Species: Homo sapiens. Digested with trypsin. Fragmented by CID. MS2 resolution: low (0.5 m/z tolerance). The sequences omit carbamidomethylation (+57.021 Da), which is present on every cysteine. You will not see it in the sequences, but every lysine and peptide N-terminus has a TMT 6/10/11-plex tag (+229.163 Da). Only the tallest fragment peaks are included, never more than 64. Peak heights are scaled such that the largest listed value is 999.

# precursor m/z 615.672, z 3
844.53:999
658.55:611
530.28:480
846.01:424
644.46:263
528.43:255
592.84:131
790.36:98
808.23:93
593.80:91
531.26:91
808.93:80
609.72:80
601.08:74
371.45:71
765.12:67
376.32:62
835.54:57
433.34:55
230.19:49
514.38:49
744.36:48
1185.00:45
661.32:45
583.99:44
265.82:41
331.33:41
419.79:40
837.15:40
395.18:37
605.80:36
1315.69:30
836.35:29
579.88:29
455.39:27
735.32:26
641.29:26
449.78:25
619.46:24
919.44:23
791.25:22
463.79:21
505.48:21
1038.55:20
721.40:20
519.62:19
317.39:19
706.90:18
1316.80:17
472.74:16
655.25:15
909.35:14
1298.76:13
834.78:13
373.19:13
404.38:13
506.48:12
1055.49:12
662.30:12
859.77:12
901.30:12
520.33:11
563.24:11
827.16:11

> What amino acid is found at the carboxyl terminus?
Lysine, symbol K.

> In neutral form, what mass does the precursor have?
Multiplying (m/z − 1.00728) by 3 gives a neutral mass of 1843.994 Da.

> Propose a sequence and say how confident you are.
  SSTRPPAEMEPGK, firm, 99%

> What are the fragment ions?
- 265.82: y3(2+)
- 331.33: b4(2+)
- 433.34: y2
- 463.79: b7(2+)
- 528.43: b8(2+)
- 530.28: y3
- 531.26: y3+i
- 583.99: y9-H2O(2+)
- 592.84: y9(2+)
- 609.72: precursor-H2O(3+)
- 641.29: y4-H2O
- 644.46: b4-NH3
- 658.55: b10(2+)
- 661.32: b4
- 662.30: b4+i
- 735.32: b12(2+)
- 765.12: y12(2+)
- 790.36: y5
- 791.25: y5+i
- 919.44: y6
- 1038.55: b8-NH3
- 1315.69: b10
- 1316.80: b10+i